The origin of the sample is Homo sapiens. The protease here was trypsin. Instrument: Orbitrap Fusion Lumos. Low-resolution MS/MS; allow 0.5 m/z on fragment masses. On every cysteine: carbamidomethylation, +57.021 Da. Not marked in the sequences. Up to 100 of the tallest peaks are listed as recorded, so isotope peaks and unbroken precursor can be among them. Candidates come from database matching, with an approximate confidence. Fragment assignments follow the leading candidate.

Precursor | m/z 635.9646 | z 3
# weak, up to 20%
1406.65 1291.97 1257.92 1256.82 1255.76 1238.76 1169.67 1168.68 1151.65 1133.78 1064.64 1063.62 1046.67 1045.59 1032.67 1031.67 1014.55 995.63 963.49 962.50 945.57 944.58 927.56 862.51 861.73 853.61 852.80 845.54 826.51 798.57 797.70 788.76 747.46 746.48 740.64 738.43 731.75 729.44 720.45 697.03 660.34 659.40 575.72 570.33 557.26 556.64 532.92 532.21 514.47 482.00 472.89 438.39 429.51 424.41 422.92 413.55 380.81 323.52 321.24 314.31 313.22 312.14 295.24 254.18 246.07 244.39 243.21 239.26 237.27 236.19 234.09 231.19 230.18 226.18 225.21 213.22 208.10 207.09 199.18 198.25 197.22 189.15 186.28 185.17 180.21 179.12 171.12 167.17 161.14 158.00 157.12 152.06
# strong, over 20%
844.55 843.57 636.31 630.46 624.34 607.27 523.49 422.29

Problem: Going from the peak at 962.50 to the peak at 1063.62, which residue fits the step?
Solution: Peak-to-peak difference 101.12; matches threonine (T), residue mass 101.05.

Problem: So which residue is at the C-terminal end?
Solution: Asparagine (N)

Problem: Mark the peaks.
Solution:
y2 +PN: 230.18
y6: 659.40
y7 +S: 746.48
y8 +P: 843.57
y8++: 422.29
y9 +T: 944.58
y10 +S: 1031.67
y13++ +HSH: 697.03
y14++ +S: 740.64
y15++ +N: 797.70
y16++ +Q: 861.73
y17+++ +P: 607.27
b2 +SP: 185.17
b3 +Q: 313.22
b5 +NS: 514.47
b7 +HS: 738.43
b8++ +H: 438.39
b9 +S: 962.50
b9++: 482.00
b10 +T: 1063.62
b12++ +PS: 624.34
y7-NH3: 729.44
y8-NH3: 826.51
y9-NH3: 927.56
y10-NH3: 1014.55
b3-H2O: 295.24
b7-H2O: 720.45
b10-H2O: 1045.59
b10-H2O++: 523.49
a2 or b3++: 157.12
y9++ or b9-H2O++: 472.89
b10++ or y15+++: 532.21
y16-H2O++ or y16-NH3++: 852.80
precursor-H2O+++: 630.46
y6 isotope: 660.34
y7 isotope: 747.46
y8 isotope: 844.55
y9 isotope: 945.57
y10 isotope: 1032.67
b10-H2O isotope: 1046.67
b10 isotope: 1064.64

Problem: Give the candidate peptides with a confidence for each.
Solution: SPQNSHSHSTPSSSVRPN
Chance of being right: 0.99

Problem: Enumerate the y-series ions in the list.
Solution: y2, y6, y7, y8, y9, y10, y13, y14, y15, y16 and y17.